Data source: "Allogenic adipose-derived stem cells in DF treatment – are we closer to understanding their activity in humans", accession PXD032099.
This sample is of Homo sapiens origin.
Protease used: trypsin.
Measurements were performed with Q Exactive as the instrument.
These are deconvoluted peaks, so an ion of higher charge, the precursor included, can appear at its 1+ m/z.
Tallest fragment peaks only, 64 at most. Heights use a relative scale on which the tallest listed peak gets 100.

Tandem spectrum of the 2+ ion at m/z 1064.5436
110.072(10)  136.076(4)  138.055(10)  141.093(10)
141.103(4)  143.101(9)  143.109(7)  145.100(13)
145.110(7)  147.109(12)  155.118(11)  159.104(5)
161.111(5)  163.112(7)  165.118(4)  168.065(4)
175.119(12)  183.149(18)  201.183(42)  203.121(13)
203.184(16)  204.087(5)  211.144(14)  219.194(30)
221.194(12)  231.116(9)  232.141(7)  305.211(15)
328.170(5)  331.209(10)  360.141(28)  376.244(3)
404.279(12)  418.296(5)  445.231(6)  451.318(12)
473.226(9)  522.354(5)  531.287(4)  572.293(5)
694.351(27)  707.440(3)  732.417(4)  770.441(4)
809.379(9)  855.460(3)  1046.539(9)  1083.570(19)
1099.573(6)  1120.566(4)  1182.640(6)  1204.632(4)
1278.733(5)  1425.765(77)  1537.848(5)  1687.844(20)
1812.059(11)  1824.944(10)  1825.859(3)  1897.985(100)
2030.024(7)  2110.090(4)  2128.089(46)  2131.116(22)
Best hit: VMPIC[+45.9877]LPSK[+304.2054]DYAEVGR (very strong)
Modifications: methylthio (MMTS) blocking on C5 and an iTRAQ 8-plex tag on K9
Elemental formula: C86[13C]7H154N23[15N]O26S3
Precursor mass error: -5.0 ppm
Matched intensity: 48%
From protein: Haptoglobin (HP, P00738)
Location: 262-277
Measured neutral mass: 2127.073 Da
Residues the ladder does not order: V1-M2, C5-L6, P7-K9, A12-E13
Interpreted peaks: 136.076 (Imm-Y) | 175.119 (y1) | 203.121 (a2) | 231.116 (b2) | 232.141 (y2) | 305.211 (tag ion) | 328.170 (b3) | 331.209 (y3) | 360.141 (internal PIC[+45.9877]) | 473.226 (internal PIC[+45.9877]L) | 531.287 (y5) | 694.351 (y6) | 732.417 (internal PSK[+304.2054]D) | 809.379 (y7) | 1425.765 (y10) | 1687.844 (y12) | 1897.985 (y14) | 2128.089 (prec)